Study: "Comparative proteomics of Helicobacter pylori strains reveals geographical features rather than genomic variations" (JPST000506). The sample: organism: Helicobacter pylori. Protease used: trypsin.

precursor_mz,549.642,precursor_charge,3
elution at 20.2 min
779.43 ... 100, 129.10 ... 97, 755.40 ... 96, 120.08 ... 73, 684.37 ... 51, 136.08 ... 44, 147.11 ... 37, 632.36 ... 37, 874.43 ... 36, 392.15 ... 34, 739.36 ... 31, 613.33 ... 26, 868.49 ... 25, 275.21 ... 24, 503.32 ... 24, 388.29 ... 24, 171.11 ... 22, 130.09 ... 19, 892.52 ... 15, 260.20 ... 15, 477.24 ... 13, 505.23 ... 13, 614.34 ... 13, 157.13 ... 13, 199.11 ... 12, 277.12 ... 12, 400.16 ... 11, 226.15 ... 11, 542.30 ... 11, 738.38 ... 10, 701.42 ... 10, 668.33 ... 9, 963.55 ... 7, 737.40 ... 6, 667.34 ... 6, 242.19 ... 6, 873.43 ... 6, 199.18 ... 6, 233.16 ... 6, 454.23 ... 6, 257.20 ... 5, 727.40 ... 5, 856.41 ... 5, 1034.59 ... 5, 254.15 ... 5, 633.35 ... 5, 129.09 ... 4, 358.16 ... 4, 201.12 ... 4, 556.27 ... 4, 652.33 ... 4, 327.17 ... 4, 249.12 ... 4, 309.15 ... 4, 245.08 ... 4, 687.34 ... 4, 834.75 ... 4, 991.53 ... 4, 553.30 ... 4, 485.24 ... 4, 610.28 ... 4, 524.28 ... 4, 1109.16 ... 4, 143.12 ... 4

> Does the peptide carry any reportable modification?
No reportable modification.

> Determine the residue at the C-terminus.
It is lysine (K).

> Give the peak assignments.
y1 +K = 147.11, y2 +K = 275.21, y3 +I = 388.29, y4 +D = 503.32, y5 +E = 632.36, y6 +F = 779.43, y7 +I = 892.52, y8 +A = 963.55, y9 +A = 1034.59, b2 +KP = 226.15, b5 +TQS = 542.30, b6 +A = 613.33, b7 +A = 684.37, b8 +A = 755.40, b9 +I = 868.49, y1-H2O = 129.10, y1-NH3 = 130.09, y2-H2O = 257.20, y5-H2O = 614.34, b5-H2O = 524.28, b7-NH3 = 667.34, b8-H2O = 737.40, b8-NH3 = 738.38, internal PT-CO = 171.11, internal PT = 199.11, internal IK = 242.19, internal ED = 245.08, internal FE-CO = 249.12, internal FE = 277.12, internal PTQ-H2O = 309.15, internal PTQ = 327.17, internal EDI = 358.16, internal FED = 392.15, internal PTQSA = 485.24, internal IFED = 505.23, internal PTQSAA = 556.27, imm F = 120.08

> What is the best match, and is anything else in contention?
KPTQSAAAIFEDIKK
Chance of being right: 0.99

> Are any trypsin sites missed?
Missed sites: 1, after K14.

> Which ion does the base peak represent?
m/z 779.43 corresponds to y6, i.e. the last 6 residues (FEDIKK), charge 1+.

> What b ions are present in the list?
b2, b5, b6, b7, b8 and b9.